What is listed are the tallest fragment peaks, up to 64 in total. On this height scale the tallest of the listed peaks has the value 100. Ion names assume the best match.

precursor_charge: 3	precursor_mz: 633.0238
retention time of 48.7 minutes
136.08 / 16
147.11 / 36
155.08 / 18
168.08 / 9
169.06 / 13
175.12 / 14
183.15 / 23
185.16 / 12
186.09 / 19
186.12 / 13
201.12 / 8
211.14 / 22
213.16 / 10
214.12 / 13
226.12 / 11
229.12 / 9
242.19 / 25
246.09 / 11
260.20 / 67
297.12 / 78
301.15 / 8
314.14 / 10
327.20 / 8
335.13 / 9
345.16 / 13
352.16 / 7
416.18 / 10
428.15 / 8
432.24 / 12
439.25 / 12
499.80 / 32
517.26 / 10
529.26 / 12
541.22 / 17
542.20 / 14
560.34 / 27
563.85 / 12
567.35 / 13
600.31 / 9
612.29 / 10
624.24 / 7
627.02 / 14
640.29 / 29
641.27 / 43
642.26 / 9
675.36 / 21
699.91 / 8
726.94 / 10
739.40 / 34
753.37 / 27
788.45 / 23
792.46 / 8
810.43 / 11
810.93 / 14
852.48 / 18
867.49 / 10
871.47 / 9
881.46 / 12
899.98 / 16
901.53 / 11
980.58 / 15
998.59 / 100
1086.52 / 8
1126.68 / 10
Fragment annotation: 147.11 -> y1 | 168.08 -> b2-H2O | 169.06 -> b2-NH3 | 183.15 -> internal PL-CO | 185.16 -> internal VL-CO | 186.09 -> b2 | 186.12 -> internal KG | 201.12 -> internal ID-CO | 211.14 -> internal PL | 213.16 -> internal VL | 214.12 -> internal NV | 229.12 -> internal ID | 242.19 -> y2-H2O | 246.09 -> internal MN | 260.20 -> y2 | 297.12 -> b3-NH3 | 301.15 -> internal DKG | 314.14 -> b3 | 327.20 -> internal NVL | 345.16 -> internal MNV | 416.18 -> internal DKGD | 432.24 -> y4 | 439.25 -> internal PLID | 499.80 -> y9++ | 541.22 -> b5-H2O | 542.20 -> b5-NH3 | 560.34 -> y5 | 563.85 -> y10++ | 567.35 -> internal PLIDK | 627.02 -> prec-H2O+++ | 640.29 -> b6-H2O | 641.27 -> b6-NH3 | 675.36 -> y6 | 726.94 -> y13++ | 753.37 -> b7-H2O | 788.45 -> y7 | 792.46 -> y14++ | 810.43 -> b15-H2O++ | 810.93 -> b15-NH3++ | 881.46 -> b8-H2O | 901.53 -> y8 | 980.58 -> y9-H2O | 998.59 -> y9 | 1126.68 -> y10
Peptide: QGQMNVLKPLIDKGDIK (prob. 0.99)
Formula: C83H145N23O25S | Theoretical neutral mass: 1896.0503 Da | Precursor error: -0.4 ppm | Explained intensity: 79% | Cleavages seen: 12 of 16 | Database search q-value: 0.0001 | Source protein: D-xylose-binding periplasmic protein (Moth_2022, Q2RGX1) | Species: Moorella thermoacetica | Residues the ladder does not order: Q1-G2, N5-L7, G14-D15

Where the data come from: The sample was sourced from Moorella thermoacetica ATCC 39073. Sample conditions: strain: ATCC 39073; material: spores; treatment: sporulation at 55 °C; medium: meat liver agar; extract: total spore protein extract. Protease used: trypsin. Acquired on Exactive Plus with HCD.